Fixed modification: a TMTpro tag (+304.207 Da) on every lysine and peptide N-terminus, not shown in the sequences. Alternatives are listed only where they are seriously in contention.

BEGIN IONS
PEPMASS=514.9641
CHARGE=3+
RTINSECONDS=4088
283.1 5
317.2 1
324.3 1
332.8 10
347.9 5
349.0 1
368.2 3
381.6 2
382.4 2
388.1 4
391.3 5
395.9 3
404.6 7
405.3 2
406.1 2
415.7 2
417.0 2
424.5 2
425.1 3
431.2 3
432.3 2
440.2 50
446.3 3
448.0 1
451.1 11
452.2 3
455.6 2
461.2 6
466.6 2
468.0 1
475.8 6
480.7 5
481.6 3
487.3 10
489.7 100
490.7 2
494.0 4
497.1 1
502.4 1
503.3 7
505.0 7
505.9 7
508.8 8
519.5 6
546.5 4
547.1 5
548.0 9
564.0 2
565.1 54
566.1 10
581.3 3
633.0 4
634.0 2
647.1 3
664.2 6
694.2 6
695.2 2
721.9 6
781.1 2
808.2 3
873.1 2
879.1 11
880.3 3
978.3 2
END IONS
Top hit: M[Oxidation]LDQAVNK
Confidence in the match: very strong, 99%
Theoretical neutral mass: 1541.8733 Da
Intensity explained: 62%
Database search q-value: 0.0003
Precursor neutral mass: 1541.870 Da
Stretches of unproven order: M1-Q4, V6-N7
Labelled peaks: 332.8 y3^2, 404.6 b4^2, 440.2 b5^2, 451.1 y1, 452.2 y1 M+1, 489.7 y6^2 or b6^2, 508.8 parent-H2O^3, 548.0 y2-NH3 or b2-NH3, 565.1 b2 or y2, 647.1 y3-NH3, 664.2 y3, 808.2 b4, 879.1 b5, 880.3 b5 M+1

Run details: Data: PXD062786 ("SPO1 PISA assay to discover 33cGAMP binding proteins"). Derived from Bacillus phage SPO1. The proteins were cleaved with trypsin. MS/MS on Orbitrap Eclipse, fragmentation by CID. Fragments were measured at unit resolution, so match them within 0.5 m/z.